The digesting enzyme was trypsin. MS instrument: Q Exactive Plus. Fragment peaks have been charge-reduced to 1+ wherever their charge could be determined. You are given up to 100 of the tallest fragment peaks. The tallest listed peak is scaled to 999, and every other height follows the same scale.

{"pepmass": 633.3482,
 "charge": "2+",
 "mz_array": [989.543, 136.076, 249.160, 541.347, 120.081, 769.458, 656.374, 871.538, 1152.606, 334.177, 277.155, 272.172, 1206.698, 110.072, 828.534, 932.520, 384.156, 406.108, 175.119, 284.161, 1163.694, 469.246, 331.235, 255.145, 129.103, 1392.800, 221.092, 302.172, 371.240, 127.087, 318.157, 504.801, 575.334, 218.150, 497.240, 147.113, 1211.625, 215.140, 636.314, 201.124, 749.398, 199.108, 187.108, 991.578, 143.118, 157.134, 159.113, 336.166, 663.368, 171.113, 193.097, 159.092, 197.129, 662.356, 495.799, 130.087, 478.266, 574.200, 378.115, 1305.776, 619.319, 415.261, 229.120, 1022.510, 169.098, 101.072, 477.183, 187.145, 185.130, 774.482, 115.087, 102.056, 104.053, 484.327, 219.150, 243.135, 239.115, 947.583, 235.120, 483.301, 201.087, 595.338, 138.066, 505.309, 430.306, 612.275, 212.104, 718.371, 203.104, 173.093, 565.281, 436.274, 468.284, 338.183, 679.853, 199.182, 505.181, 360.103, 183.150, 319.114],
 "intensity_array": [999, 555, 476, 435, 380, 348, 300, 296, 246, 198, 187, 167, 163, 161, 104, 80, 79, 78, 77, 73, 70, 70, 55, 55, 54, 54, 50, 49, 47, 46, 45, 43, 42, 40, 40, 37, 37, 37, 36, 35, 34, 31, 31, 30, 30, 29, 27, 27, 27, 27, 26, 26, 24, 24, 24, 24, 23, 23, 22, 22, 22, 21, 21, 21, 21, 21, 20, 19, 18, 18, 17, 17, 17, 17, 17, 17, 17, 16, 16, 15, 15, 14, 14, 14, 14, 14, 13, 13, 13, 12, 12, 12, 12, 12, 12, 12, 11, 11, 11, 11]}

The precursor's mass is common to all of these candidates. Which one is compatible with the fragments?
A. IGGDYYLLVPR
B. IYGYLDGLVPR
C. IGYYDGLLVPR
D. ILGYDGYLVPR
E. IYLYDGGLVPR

B
The counts of b and y ions that match are 6 for A, 13 for B, 11 for C, 6 for D and 8 for E.

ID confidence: 85%
Alternative assignments: IYGYLDGIVPR (10%)
Peak annotations for the leading candidate: y1 at 175.119, y2 at 272.172, y3 at 371.240, y4 at 484.327, y5 at 541.347, y6 at 656.374, y7 at 769.458, y8 at 932.520, y9 at 989.543, y10 at 1152.606, b2 at 277.155, b3 at 334.177, b4 at 497.240, y2-NH3 at 255.145, a2 at 249.160, a4 at 469.246, int(GL-CO) at 143.118, int(GL) at 171.113, int(YG-CO) at 193.097, int(VP) at 197.129, int(LD-CO) at 201.124, int(YG) at 221.092, int(LD) at 229.120, int(YGY) at 384.156, imm Y at 136.076